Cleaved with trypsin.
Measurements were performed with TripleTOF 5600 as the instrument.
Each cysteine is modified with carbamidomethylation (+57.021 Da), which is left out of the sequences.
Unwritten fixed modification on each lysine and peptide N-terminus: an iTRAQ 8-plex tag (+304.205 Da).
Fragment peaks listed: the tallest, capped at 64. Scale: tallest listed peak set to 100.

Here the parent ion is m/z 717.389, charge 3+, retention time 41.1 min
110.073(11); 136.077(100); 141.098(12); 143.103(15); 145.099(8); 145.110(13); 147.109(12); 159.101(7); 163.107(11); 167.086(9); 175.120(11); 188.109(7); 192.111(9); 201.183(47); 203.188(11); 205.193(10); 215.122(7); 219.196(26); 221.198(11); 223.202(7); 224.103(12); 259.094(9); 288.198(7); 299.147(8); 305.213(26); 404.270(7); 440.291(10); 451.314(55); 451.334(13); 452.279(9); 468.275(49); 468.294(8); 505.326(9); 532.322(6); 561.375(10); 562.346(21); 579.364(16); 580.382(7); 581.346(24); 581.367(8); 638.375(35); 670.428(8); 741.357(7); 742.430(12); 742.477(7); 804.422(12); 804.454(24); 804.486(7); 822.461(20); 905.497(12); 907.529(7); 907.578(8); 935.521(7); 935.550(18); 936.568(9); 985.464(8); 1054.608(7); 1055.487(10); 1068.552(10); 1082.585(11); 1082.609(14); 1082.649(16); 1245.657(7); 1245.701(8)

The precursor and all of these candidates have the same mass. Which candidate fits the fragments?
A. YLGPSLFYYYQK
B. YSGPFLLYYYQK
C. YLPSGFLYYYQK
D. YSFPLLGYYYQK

Choice A (YLGPSLFYYYQK). Matched b and y ion counts: 11 for A, 7 for B, 9 for C and 7 for D.

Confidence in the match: near certain
Annotation:
  451.31 y1 +K
  579.36 y2 +Q
  742.43 y3 +Y
  905.50 y4 +Y
  1068.55 y5 +Y
  468.28 b1 +Y
  581.37 b2 +L
  638.38 b3 +G
  822.46 b5 +PS
  935.55 b6 +L
  1082.61 b7 +F
  1245.70 b8 +Y
  562.35 y2-NH3
  804.45 b5-H2O
  136.08 Y immonium